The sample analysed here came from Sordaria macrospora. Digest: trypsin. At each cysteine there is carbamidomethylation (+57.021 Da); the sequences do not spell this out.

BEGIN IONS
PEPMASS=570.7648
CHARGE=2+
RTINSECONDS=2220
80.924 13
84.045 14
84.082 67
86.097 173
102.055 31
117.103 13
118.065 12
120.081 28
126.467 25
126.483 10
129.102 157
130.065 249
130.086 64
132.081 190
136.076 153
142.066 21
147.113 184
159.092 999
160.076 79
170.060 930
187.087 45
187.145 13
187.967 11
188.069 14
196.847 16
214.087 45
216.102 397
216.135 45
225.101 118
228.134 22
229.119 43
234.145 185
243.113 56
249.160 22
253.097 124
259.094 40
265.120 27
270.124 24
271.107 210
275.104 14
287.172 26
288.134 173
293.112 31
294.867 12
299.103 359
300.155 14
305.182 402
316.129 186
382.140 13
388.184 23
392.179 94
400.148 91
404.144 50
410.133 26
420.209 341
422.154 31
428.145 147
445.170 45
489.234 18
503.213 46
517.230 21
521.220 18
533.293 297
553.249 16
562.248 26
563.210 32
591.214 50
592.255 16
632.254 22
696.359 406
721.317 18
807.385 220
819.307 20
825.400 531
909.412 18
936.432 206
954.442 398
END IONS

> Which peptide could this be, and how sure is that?
WEEYLDASK
Conf.: firm, 99%

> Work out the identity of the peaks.
imm E-18 84.045 | imm K-17 84.082 | imm L/I 86.097 | imm E 102.055 | y1-18 129.102 | y1-17 130.086 | imm Y 136.076 | y1 147.113 | imm W 159.092 | y2-18 216.135 | internal LD 229.119 | y2 234.145 | internal EE 259.094 | internal EY-28 265.120 | internal EY-18 275.104 | y3-18 287.172 | a2 288.134 | internal EY 293.112 | internal LDA 300.155 | y3 305.182 | b2 316.129 | internal YLD 392.179 | internal EEY-18 404.144 | y4 420.209 | internal EEY 422.154 | b3 445.170 | internal EYLD 521.220 | y5 533.293 | parent-17^2 562.248 | y6 696.359 | b5 721.317 | y7-18 807.385 | y7 825.400 | y8-18 936.432 | y8 954.442